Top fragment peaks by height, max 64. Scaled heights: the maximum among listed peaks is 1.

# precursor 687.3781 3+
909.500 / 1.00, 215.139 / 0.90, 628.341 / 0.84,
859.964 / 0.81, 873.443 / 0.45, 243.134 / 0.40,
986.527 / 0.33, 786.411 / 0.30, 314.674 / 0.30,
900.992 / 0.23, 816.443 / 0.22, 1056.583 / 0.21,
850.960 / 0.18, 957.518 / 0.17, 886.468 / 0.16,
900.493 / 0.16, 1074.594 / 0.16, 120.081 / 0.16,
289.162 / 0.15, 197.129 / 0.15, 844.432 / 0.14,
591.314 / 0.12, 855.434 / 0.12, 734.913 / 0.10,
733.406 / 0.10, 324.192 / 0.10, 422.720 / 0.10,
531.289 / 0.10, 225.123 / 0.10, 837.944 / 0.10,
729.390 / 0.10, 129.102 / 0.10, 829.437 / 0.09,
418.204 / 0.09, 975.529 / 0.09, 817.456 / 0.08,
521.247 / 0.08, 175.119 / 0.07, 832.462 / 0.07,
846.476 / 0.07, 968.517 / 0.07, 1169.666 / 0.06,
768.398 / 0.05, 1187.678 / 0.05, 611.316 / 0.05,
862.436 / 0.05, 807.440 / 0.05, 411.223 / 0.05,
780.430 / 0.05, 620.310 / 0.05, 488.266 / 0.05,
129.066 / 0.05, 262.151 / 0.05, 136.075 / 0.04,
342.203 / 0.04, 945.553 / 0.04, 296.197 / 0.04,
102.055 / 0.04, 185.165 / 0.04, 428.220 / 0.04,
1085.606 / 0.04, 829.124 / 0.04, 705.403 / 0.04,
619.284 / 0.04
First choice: EIVSYNRLVLSGTPIENR
How sure: firm
Modified residues: none; Precursor error: +3.0 ppm; Bond coverage: 15 of 17; Protein: Non-specific serine/threonine protein kinase (Amuc_1769, B2UMN1); Residues: 850-867; Taxon: Akkermansia muciniphila; Neutral mass: 2059.112 Da; Order not fixed by the main ion series: E1-I2, N6-R7
Identified fragments:
| m/z | ion |
|---|---|
| 909.50 | y16++ |
| 215.14 | a2+ |
| 628.34 | y5+ |
| 859.96 | y15++ |
| 873.44 | y8+ |
| 243.13 | b2+ |
| 986.53 | y9+ |
| 786.41 | y7+ |
| 314.67 | y5++ |
| 900.99 | y16-NH3++ |
| 816.44 | y14++ |
| 1056.58 | b9-H2O+ |
| 850.96 | y15-H2O++ |
| 957.52 | b8-H2O+ |
| 900.49 | y16-H2O++ |
| 1074.59 | b9+ |
| 289.16 | y2+ |
| 844.43 | b7-H2O+ |
| 855.43 | y8-H2O+ |
| 734.91 | y13++ |
| 324.19 | b3-H2O+ |
| 422.72 | b7-H2O++ |
| 531.29 | y4+ |
| 225.12 | b2-H2O+ |
| 729.39 | y6+ |
| 418.20 | y3+ |
| 975.53 | b8+ |
| 521.25 | int SYNR |
| 175.12 | y1+ |
| 968.52 | y9-H2O+ |
| 1169.67 | b10-H2O+ |
| 768.40 | y7-H2O+ |
| 1187.68 | b10+ |
| 611.32 | y5-NH3+ |
| 862.44 | b7+ |
| 807.44 | y14-H2O++ |
| 411.22 | b4-H2O+ |
| 488.27 | b8++ |
| 136.08 | imm(Y) |
| 342.20 | b3+ |
| 102.06 | a1+ |
| 428.22 | y8-H2O++ |

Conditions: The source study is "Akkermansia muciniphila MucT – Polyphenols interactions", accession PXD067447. The biological source of the sample is Akkermansia muciniphila ATCC BAA-835. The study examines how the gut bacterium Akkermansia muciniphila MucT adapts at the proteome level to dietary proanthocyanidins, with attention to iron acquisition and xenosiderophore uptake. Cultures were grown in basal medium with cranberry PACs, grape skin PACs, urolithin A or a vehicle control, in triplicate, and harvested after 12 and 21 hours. Proteins were digested with trypsin. MS instrument: Orbitrap Exploris 480 | fragmentation: HCD.